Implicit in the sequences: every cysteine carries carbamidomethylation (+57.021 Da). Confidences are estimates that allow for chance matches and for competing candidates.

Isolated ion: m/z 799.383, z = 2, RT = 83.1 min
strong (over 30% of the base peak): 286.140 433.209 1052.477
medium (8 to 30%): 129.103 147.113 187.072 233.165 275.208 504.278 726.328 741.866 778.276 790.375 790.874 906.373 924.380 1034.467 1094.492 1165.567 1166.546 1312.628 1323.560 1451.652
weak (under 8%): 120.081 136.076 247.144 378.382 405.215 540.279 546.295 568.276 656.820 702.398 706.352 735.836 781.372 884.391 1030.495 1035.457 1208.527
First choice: DAVFIPAGWDNDKK and a sodium ion in place of a proton (+21.982 Da), position not fixed by the fragments (prob. 0.90)
Taxon: Homo sapiens; Precursor neutral mass: 1596.751 Da
Ion assignments: imm F 120.081, y1-H2O 129.103, y1 147.113, b2 187.072, internal VF 247.144, y2 275.208, b3 286.140, a4 405.215, b4 433.209, y4 504.278, b5 546.295, y11²⁺ 656.820, y12²⁺ 706.352, b13²⁺ 726.328, y13²⁺ 741.866, parent-H2O²⁺ 790.375, parent-NH3²⁺ 790.874, y7 884.391, y9-H2O 1034.467, y9-NH3 1035.457, y9 1052.477, b10 1094.492, y10 1165.567, b11 1208.527, y11 1312.628, b12 1323.560, b13 1451.652

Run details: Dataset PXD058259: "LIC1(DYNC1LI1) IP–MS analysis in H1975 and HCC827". Taxonomy: Homo sapiens. Sample details: strain: NCI-H1975; material: cell lysate immunoprecipitate; extract: anti-V5 immunoprecipitation, in-gel digest. The peptides come from proteins digested with trypsin. Peptide fragmentation: HCD.